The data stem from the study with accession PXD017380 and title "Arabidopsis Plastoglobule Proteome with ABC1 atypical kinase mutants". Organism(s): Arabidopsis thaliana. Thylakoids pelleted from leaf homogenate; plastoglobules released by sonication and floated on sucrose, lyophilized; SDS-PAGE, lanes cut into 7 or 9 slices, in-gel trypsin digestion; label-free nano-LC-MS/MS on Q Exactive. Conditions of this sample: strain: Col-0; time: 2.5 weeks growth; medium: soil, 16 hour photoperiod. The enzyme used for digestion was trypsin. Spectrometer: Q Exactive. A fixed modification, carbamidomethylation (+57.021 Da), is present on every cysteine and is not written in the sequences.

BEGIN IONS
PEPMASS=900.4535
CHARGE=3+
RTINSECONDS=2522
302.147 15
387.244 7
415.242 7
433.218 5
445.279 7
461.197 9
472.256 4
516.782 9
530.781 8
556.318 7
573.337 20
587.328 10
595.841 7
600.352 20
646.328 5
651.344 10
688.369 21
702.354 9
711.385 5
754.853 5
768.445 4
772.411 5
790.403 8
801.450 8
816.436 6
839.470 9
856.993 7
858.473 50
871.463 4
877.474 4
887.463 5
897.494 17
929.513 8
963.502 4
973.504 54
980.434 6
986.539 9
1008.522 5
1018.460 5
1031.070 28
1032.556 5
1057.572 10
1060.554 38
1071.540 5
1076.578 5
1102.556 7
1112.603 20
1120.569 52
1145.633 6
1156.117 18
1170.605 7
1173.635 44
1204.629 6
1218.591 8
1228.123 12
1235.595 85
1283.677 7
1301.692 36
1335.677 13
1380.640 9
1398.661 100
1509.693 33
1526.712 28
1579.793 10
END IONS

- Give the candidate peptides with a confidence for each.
  PFGLGKPAEYLQYDFDGLDQNLAK
Confidence in the match: very high, 99%

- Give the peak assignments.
  1398.661: y12, 1235.595: y11, 973.504: y9, 1120.569: y10, 858.473: y8, 1173.635: b11, 1060.554: b10, 1301.692: b12, 1509.693: y13-NH3, 1526.712: y13, 688.369: y6, 573.337: y5, 600.352: b6, 897.494: b9, 302.147: b3, 1228.123: y22(2+), 1579.793: b14, 587.328: b11(2+), 651.344: b12(2+), 1380.640: y12-H2O, 702.354: internal PAEYLQ, 530.781: b10(2+), 801.450: y7, 790.403: b14(2+), 1218.591: y11-NH3, 415.242: b4, 387.244: a4, 556.318: y5-NH3, 445.279: y4, 1102.556: y10-H2O, 1283.677: b12-H2O, 1032.556: a10, 754.853: y13-H2O(2+), 472.256: b5, 768.445: b8

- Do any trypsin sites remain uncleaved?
  No missed sites.

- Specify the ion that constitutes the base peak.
  The peak at m/z 1398.661 comes from y12, that is, the last 12 residues (YDFDGLDQNLAK), charge 1+.

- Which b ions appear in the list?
  b3, b4, b5, b6, b8, b9, b10, b11, b12 and b14.